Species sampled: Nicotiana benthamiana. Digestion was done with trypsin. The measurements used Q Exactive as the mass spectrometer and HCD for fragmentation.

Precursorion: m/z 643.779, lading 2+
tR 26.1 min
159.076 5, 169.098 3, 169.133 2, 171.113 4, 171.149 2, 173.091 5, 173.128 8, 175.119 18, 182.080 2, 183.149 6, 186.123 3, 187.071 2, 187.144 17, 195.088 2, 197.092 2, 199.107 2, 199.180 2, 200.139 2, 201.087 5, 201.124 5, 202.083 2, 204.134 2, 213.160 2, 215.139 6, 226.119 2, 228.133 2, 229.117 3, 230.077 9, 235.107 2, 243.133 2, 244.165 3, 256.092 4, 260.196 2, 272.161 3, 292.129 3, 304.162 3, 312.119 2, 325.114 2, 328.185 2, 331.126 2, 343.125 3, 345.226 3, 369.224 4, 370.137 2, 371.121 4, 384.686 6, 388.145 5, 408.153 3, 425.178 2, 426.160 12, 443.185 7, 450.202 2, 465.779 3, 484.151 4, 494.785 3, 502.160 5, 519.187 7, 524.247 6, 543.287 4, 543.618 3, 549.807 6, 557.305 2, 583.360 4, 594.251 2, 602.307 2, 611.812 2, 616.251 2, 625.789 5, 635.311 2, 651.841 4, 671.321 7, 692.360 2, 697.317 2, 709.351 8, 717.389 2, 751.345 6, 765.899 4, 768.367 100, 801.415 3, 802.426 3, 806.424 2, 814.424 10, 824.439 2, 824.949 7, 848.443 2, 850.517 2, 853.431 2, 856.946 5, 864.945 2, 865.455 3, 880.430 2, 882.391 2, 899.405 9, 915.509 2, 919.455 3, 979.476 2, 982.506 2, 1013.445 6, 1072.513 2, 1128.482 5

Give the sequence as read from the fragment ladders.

Given a precursor m/z of 643.779 and a charge of 2+, the neutral mass equals 1285.543 Da.

We read the y series from the C-terminus, starting from water plus a proton (19.018):
y1 175.119: +156.101 = R
y2 304.162: +129.043 = E
y4 524.247: +220.085 = possibly G + Y (order not shown)
y5 671.321: +147.074 = F
y6 768.367: +97.046 = P
y7 899.405: +131.038 = M
y8 1013.445: +114.040 = N
y9 1128.482: +115.037 = D
Intact peptide (MH+) less the final y ion: 158.07 = possibly A + S, or G + T (order not shown)

b ladder from the N-terminus, baseline proton = 1.007:
b2 159.076: +158.069 = possibly A + S, or G + T (order not shown)
b4 388.145: +229.069 = possibly D + N (order not shown)
b5 519.187: +131.042 = M

Result: [gap 158.069]DNMPF[gap 220.085]ER, incomplete where a mass is shown.

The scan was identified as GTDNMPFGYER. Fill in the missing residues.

158.069: GT, 158.069 by calculation
220.085: GY, 220.085 by calculation
Peptide mass: 1285.540 Da (calculated).

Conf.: secure, 99%
Assignments: y6 768.367; y1 175.119; internal DN 230.077; y7 899.405; b5 519.187; y5 671.321; y6²⁺ 384.686; y8 1013.445; y4 524.247; y6-NH3 751.345; y9 1128.482; b4 388.145; b2 159.076; b5-NH3 502.160; b4-NH3 371.121; b3-H2O 256.092; y2 304.162; b4-H2O 370.137; internal TDN 331.126; internal DN-CO 202.083; y7²⁺ 450.202; y7-NH3 882.391; internal PFGYE 594.251